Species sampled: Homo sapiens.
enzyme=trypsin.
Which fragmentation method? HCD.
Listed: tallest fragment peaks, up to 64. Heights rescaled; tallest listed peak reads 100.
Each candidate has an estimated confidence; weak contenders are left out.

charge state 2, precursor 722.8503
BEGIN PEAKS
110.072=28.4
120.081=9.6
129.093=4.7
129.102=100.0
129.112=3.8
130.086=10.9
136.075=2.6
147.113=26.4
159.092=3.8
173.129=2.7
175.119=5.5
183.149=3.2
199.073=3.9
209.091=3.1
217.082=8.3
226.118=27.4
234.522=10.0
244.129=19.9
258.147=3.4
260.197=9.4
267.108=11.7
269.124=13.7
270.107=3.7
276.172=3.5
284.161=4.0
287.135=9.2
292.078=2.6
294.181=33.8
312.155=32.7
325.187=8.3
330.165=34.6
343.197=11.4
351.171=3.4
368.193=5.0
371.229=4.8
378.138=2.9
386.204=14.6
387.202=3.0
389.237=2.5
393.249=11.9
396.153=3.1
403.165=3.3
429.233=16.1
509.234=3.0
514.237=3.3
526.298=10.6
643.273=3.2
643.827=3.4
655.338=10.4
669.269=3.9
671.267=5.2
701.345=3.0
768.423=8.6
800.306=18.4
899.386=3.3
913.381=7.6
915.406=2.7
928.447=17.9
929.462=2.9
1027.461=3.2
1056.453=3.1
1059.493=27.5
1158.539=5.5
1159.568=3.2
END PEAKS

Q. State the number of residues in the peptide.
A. Length: 11 residues.

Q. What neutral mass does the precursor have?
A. Evaluating 2 × (m/z − 1.00728) gives 1443.686 Da.

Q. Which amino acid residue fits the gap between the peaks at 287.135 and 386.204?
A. The step is 99.069; valine (V) has residue mass 99.068 and matches it.

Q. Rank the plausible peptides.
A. [Carbamyl]-DKVMC[Carbamidomethyl]IEHEIK - 99%

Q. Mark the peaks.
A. y(1) 147.113; y(2) 260.197; y(3) 389.237; y(4) 526.298; y(5) 655.338; y(6) 768.423; y(7) 928.447; y(8) 1059.493; y(10)^2 643.827; b(2) 287.135; b(3) 386.204; b(8) 1056.453; y(1)-18 129.102; y(1)-17 130.086; y(3)-18 371.229; b(2)-18 269.124; b(2)-17 270.107; b(3)-18 368.193; int EHE-18 378.138; int EHE 396.153; int C[Carbamidomethyl]IE 403.165; int IEHE 509.234; imm(H) 110.072

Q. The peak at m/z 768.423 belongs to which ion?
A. The signal at m/z 768.423 corresponds to y(6), namely the last 6 residues (IEHEIK), charge 1+.